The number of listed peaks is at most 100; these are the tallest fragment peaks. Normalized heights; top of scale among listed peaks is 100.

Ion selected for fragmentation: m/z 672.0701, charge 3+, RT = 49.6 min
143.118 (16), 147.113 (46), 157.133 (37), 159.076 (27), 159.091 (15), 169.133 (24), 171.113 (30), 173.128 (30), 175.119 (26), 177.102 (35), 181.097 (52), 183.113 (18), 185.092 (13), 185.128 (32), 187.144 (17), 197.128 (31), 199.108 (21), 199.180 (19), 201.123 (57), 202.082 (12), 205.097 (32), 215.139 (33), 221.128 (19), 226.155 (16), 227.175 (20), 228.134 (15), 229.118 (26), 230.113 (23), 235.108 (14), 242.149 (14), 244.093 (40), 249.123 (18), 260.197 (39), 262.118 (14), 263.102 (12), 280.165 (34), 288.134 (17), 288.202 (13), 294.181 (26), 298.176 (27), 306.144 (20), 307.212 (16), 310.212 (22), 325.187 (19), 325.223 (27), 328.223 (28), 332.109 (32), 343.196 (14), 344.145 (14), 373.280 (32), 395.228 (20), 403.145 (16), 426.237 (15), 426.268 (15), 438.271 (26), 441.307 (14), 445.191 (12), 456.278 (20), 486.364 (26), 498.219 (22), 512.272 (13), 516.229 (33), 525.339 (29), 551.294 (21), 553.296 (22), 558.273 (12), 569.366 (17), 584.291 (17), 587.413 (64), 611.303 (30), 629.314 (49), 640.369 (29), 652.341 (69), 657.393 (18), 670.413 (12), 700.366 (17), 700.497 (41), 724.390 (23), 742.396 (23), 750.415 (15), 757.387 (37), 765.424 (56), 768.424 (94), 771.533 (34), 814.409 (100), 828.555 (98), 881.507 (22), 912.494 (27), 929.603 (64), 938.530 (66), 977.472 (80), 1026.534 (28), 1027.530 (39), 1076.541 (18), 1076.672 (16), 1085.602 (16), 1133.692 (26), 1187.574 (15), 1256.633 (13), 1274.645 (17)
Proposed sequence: KPVTVDQLGFTGAITLLLK
Reliability: toss-up, 55%
Next best: KPVTVNELGFTGAITLLLK (toss-up, 40%)
The fragments do not clearly separate these candidates.
Marked peaks (best match): y1 = 147.113, y2 = 260.197, y3 = 373.280, y3^2 = 187.144, y4 = 486.364, y5 = 587.413, y6 = 700.497, y7 = 771.533, y8 = 828.555, y9 = 929.603, y10 = 1076.672, y11 = 1133.692, b2 = 226.155, b3 = 325.223, b4 = 426.268, b5 = 525.339, b6 = 640.369, b7 = 768.424, b8 = 881.507, b9 = 938.530, b10 = 1085.602, b3-18 = 307.212, b7-18 = 750.415, int TGA = 230.113, int GAI = 242.149, int PVT-18 = 280.165, int GFT-18 = 288.134, int PVT = 298.176, int GFT = 306.144, int ITL-18 = 310.212, int ITL = 328.223, int TGAI = 343.196, int ITLL = 441.307, int PVTVD = 512.272

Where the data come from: Cleaved with trypsin. Acquired on Q Exactive with HCD.